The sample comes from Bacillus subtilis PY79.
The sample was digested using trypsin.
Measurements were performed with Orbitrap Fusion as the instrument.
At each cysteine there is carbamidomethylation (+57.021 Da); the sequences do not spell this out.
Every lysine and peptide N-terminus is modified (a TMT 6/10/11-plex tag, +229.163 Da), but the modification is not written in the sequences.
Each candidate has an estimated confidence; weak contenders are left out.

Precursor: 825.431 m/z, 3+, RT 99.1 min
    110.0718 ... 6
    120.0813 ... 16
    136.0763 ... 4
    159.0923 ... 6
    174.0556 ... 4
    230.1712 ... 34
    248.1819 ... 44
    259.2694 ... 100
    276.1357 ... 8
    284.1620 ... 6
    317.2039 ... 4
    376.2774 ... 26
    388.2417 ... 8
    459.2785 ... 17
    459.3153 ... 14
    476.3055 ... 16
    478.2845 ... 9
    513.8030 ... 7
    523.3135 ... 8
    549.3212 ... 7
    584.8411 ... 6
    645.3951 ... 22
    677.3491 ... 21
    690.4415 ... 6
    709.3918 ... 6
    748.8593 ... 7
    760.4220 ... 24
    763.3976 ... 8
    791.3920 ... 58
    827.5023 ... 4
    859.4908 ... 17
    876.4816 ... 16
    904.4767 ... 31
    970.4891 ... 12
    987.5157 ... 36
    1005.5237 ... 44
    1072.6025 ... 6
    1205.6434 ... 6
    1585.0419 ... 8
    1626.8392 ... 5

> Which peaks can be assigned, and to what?
- 376.2774: y1 +K
- 523.3135: y2 +M(ox)
- 709.3918: y3 +W
- 317.2039: b1 +S
- 388.2417: b2 +A
- 459.2785: b3 +A
- 677.3491: b4 +W(diox)
- 791.3920: b5 +N
- 904.4767: b6 +I
- 1005.5237: b7 +T
- 1205.6434: b9 +LS
- 459.3153: y2-CH4SO
- 645.3951: y3-CH4SO
- 760.4220: y4-CH4SO
- 859.4908: y5-CH4SO
- 987.5157: b7-H2O
- 763.3976: a5
- 876.4816: a6
- 276.1357: internal FQ
- 120.0813: imm. F
- 159.0923: imm. W
- 230.1712: tag ion

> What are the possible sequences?
* SAAW(diox)NITLSAFQVDWM(ox)K: good